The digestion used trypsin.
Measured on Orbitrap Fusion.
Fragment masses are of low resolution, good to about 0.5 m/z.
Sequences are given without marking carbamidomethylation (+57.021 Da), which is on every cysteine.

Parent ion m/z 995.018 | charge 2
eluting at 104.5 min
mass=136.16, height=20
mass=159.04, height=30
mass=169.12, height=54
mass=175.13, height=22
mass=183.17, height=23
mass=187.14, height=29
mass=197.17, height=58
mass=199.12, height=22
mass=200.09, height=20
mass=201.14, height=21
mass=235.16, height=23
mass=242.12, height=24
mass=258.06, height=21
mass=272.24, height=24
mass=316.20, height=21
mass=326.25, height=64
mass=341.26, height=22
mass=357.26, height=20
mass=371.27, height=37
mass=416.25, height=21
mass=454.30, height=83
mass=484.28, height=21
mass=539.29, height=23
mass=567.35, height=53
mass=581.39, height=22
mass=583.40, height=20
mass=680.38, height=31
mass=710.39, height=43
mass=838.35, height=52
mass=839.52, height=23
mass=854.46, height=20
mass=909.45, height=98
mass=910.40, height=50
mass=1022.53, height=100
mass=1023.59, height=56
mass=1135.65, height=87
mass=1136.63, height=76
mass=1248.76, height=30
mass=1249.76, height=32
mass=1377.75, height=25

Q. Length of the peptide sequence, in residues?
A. Number of residues: 18.

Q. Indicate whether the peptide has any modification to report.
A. The answer is no.

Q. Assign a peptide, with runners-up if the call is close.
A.
#1 DATPVEQIIIAQEFTTGR	99%

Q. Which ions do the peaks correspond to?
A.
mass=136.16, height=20 [?]
mass=159.04, height=30 [a(2)+]
mass=169.12, height=54 [b(2)-H2O+]
mass=175.13, height=22 [y(1)+]
mass=183.17, height=23 [?]
mass=187.14, height=29 [b(2)+]
mass=197.17, height=58 [?]
mass=199.12, height=22 [?]
mass=200.09, height=20 [?]
mass=201.14, height=21 [?]
mass=235.16, height=23 [?]
mass=242.12, height=24 [?]
mass=258.06, height=21 [?]
mass=272.24, height=24 [?]
mass=316.20, height=21 [y(3)-NH3+]
mass=326.25, height=64 [?]
mass=341.26, height=22 [?]
mass=357.26, height=20 [a(4)+]
mass=371.27, height=37 [?]
mass=416.25, height=21 [y(4)-H2O+]
mass=454.30, height=83 [?]
mass=484.28, height=21 [b(5)+]
mass=539.29, height=23 [?]
mass=567.35, height=53 [?]
mass=581.39, height=22 [y(5)+]
mass=583.40, height=20 [?]
mass=680.38, height=31 [?]
mass=710.39, height=43 [y(6)+]
mass=838.35, height=52 [y(7)+]
mass=839.52, height=23 [y(7)+ isotope]
mass=854.46, height=20 [b(8)+]
mass=909.45, height=98 [y(8)+]
mass=910.40, height=50 [y(8)+ isotope]
mass=1022.53, height=100 [y(9)+]
mass=1023.59, height=56 [y(9)+ isotope]
mass=1135.65, height=87 [y(10)+]
mass=1136.63, height=76 [y(10)+ isotope]
mass=1248.76, height=30 [y(11)+]
mass=1249.76, height=32 [?]
mass=1377.75, height=25 [?]